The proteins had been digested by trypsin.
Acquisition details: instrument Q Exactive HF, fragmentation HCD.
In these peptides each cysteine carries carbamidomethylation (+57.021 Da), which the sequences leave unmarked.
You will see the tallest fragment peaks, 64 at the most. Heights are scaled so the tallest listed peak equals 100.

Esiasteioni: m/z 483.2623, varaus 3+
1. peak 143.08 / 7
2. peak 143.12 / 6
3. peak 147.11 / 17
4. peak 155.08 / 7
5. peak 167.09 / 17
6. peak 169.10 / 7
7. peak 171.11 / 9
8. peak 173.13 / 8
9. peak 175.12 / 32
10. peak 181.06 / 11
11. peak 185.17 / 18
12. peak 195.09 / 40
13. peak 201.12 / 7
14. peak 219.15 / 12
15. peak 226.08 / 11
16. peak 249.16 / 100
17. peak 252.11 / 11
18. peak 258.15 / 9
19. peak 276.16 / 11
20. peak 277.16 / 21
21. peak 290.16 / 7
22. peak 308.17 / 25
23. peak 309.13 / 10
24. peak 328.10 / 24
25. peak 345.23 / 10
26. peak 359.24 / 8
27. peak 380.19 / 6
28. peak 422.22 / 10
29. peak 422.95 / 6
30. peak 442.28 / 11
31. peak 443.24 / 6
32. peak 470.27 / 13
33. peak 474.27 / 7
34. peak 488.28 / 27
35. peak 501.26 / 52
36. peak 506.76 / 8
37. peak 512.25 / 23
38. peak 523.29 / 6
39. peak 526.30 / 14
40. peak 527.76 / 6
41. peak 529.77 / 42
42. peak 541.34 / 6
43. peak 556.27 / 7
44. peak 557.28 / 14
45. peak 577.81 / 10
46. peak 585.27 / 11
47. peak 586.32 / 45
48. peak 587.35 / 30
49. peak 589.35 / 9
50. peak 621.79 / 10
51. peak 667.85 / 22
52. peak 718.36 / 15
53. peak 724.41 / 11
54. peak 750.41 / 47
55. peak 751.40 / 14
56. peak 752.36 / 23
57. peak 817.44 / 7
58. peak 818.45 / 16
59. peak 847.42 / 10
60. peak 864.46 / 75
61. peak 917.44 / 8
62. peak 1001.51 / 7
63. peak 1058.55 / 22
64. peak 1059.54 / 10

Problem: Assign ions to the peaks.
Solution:
| m/z | ion |
|---|---|
| 175.12 | y1 |
| 359.24 | y3 |
| 488.28 | y4 |
| 587.35 | y5 |
| 750.41 | y6 |
| 864.46 | y7 |
| 1001.51 | y8 |
| 501.26 | y8++ |
| 1058.55 | y9 |
| 529.77 | y9++ |
| 586.32 | y10++ |
| 667.85 | y11++ |
| 277.16 | b2 |
| 470.27 | y4-H2O |
| 847.42 | y7-NH3 |
| 577.81 | y10-NH3++ |
| 422.22 | b7-H2O++ |
| 249.16 | a2 |
| 143.12 | int LG-CO |
| 167.09 | int GH-CO |
| 171.11 | int LG |
| 195.09 | int GH |
| 252.11 | int HN |
| 308.17 | int LGH |
| 309.13 | int GHN |

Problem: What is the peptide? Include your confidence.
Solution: LYLGHNYVT[Formyl]AIR (0.90)

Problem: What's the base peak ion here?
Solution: You are looking at a2 at m/z 249.16, which corresponds to the first 2 residues (LY), charge 1+, minus CO.

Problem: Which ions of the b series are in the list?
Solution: b2.

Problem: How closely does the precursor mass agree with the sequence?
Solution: Theoretical m/z = 483.2613, thus error = +2.2 ppm.

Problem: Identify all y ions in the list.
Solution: y1, y3, y4, y5, y6, y7, y8, y9, y10 and y11.